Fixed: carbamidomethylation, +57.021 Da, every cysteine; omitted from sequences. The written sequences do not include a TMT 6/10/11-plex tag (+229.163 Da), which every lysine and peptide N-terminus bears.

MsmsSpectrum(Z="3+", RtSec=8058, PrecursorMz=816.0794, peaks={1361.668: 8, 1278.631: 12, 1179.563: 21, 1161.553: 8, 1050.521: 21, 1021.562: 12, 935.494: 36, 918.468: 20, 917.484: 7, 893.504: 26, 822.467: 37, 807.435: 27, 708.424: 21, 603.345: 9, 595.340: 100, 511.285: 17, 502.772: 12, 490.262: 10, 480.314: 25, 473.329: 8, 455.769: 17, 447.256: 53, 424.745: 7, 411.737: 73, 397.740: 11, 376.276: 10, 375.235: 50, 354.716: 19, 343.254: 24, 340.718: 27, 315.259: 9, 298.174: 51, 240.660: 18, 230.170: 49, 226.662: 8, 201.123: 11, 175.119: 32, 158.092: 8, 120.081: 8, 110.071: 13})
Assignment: LHDINAQM[Oxidation]VEDQGFLDSLR
ID confidence: secure, 99%
PTMs: oxidation on M8; Formula: C102[13C]4H169N28[15N]O35S; Calculated mass: 2445.2161 Da; Explained intensity: 91%; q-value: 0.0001; Protein match: AP complex subunit beta (AP2B1, A0A8D1RIH7); Protein's organism: Sus scrofa; Measured neutral mass: 2445.216 Da; Order not fixed by the main ion series: G13-F14, S17-L18
Peak assignments:
595.340: b3
411.737: b5++
447.256: b6++
298.174: b3++
375.235: y3
230.170: tag ion
822.467: b5
935.494: y8
175.119: y1
807.435: y7
893.504: b6
480.314: b2
343.254: b1
1050.521: y9
708.424: b4
1179.563: y10
918.468: y8-NH3
354.716: b4++
240.660: b2++
511.285: b7++
110.071: immonium H
1278.631: y11
502.772: b7-NH3++
1021.562: b7
201.123: internal-SL
490.262: y4
315.259: a1
603.345: y5
158.092: y1-NH3
120.081: immonium F
1161.553: y10-H2O
1361.668: y12-CH4SO
917.484: y8-H2O

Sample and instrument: Sampled organism(s): Sus scrofa domesticus. Protein cleavage by trypsin. Measured on Orbitrap Fusion Lumos (HCD).